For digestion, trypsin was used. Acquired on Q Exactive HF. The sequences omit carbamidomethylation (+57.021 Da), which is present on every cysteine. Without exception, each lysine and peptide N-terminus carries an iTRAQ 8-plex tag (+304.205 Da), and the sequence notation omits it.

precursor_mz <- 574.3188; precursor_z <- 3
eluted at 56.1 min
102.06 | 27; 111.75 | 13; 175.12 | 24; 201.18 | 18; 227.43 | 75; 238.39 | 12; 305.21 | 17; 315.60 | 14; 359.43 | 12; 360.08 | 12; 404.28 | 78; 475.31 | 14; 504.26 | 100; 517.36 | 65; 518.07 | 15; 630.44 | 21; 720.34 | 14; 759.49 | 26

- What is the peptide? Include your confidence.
  VLLEELTDPTMR
Probability correct: 99%

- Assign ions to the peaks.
  102.06 -> imm E | 175.12 -> y1 | 305.21 -> tag ion | 404.28 -> b1 | 504.26 -> y4 | 517.36 -> b2 | 630.44 -> b3 | 720.34 -> y6 | 759.49 -> b4

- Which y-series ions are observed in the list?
  y1, y4 and y6.